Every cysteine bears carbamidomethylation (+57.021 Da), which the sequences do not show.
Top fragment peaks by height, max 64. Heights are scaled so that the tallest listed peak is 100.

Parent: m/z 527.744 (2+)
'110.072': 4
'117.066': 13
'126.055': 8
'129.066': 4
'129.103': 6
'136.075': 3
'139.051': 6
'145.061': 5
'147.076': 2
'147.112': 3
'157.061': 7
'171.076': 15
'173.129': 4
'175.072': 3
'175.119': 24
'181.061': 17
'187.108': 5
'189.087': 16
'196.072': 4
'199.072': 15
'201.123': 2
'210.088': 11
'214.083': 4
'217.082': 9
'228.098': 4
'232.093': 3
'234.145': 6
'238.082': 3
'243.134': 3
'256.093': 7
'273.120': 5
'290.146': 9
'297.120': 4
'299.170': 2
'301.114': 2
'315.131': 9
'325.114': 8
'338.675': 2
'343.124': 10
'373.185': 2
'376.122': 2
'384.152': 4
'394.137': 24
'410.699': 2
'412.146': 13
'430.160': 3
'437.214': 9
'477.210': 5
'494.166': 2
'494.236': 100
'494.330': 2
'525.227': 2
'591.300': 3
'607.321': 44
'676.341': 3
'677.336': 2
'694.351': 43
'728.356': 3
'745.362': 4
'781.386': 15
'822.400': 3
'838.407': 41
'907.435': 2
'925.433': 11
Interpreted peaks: 175.119 [y1 +R]; 290.146 [y2 +D]; 437.214 [y3 +F]; 494.236 [y4 +G]; 607.321 [y5 +L]; 694.351 [y6 +S]; 781.386 [y7 +S]; 838.407 [y8 +G]; 925.433 [y9 +S]; 217.082 [b2 +ES]; 273.120 [y2-NH3]; 477.210 [y4-NH3]; 676.341 [y6-H2O]; 338.675 [y6-H2O²⁺]; 410.699 [y8-H2O²⁺]; 907.435 [y9-H2O]; 199.072 [b2-H2O]; 256.093 [b3-H2O]; 343.124 [b4-H2O]; 430.160 [b5-H2O]; 189.087 [a2]; 117.066 [int(SG-CO)]; 145.061 [int(SG)]; 147.076 [int(SS-CO)]; 157.061 [int(SS-H2O)]; 173.129 [int(SL-CO)]; 175.072 [int(SS)]; 201.123 [int(SL)]; 214.083 [int(SGS-H2O)]; 232.093 [int(SGS)]
Candidate: ESGSSLGFDR 99%
Modifications: none
Chemical formula: C43H67N13O18
Monoisotopic mass: 1053.4727 Da
From protein: Tectonic domain-containing protein (RvY_12635-1, A0A1D1VM63)
Order taken from the database: none

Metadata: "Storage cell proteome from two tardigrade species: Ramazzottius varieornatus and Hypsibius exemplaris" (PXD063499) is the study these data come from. The study's record names Ramazzottius varieornatus and Hypsibius exemplaris. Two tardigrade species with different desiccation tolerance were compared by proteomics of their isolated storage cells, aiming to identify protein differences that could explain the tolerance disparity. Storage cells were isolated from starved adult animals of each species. The digestion used trypsin. Precursors were fragmented using HCD; instrument: Orbitrap Exploris 480.